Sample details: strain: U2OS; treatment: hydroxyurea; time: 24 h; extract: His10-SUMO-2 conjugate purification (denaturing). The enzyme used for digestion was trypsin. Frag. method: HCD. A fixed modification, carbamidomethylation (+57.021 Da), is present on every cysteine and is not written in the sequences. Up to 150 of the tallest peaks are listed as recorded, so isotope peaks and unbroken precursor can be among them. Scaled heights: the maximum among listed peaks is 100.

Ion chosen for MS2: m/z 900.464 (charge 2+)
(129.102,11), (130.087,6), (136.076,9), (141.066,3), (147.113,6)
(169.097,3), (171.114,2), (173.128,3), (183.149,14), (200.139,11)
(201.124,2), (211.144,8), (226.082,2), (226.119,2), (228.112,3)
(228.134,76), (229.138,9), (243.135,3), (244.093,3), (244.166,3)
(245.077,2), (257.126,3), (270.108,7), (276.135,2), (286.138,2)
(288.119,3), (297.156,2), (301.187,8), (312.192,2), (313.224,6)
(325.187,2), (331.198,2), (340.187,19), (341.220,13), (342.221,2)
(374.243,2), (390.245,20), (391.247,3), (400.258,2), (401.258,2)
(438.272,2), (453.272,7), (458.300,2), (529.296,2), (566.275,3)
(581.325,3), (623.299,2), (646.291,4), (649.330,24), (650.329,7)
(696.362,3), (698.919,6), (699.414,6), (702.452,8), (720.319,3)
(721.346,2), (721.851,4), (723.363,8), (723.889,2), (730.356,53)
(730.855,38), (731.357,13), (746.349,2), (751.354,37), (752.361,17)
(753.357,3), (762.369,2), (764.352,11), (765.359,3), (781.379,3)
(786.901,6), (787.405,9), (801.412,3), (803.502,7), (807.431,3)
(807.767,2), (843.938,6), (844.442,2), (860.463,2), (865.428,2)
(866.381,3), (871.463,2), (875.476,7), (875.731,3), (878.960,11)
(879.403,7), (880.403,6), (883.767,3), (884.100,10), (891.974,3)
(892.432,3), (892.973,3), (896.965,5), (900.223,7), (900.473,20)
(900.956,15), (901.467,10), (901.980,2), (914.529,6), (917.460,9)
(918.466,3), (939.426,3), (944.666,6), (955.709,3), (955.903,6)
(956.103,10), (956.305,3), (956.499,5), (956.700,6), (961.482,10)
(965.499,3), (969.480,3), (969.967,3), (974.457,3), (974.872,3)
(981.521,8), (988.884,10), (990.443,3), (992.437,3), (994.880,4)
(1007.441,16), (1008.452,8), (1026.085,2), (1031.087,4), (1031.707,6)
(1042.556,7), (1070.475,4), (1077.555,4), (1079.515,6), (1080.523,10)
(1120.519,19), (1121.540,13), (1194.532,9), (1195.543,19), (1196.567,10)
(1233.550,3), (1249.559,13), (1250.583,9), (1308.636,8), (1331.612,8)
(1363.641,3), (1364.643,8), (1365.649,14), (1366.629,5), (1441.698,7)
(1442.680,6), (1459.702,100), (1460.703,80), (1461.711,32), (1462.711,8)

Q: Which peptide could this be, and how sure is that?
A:
1. [+43.0058]-ALLPLELQDDGSDSRK | confident

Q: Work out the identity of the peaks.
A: 147.113 y1, 390.245 y3, 649.330 y6, 764.352 y7, 1007.441 y9, 1120.519 y10, 1249.559 y11, 1459.702 y13, 730.356 y13^2+, 786.901 y14^2+, 228.134 b2, 341.220 b3, 438.272 b4, 129.102 y1-H2O, 130.087 y1-NH3, 746.349 y7-H2O, 1441.698 y13-H2O, 1442.680 y13-NH3, 721.346 y13-H2O^2+, 721.851 y13-NH3^2+, 200.139 a2, 313.224 a3, 183.149 internal LP-CO, 211.144 internal LP, 243.135 internal LE, 244.093 internal QD, 340.187 internal PLE, 453.272 internal LPLE, 229.138 b2 M+1, 342.221 b3 M+1, 391.247 y3 M+1, 650.329 y6 M+1, 730.855 y13^2+ M+1, 731.357 y13^2+ M+2, 765.359 y7 M+1, 787.405 y14^2+ M+1, 1008.452 y9 M+1, 1460.703 y13 M+1, 1461.711 y13 M+2, 1462.711 y13 M+3

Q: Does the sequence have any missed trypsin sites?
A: Yes: after R15 (1 in all).

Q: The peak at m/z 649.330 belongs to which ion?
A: At m/z 649.330: y6, corresponding to the last 6 residues (GSDSRK), charge 1+.

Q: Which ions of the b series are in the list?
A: b2, b3 and b4.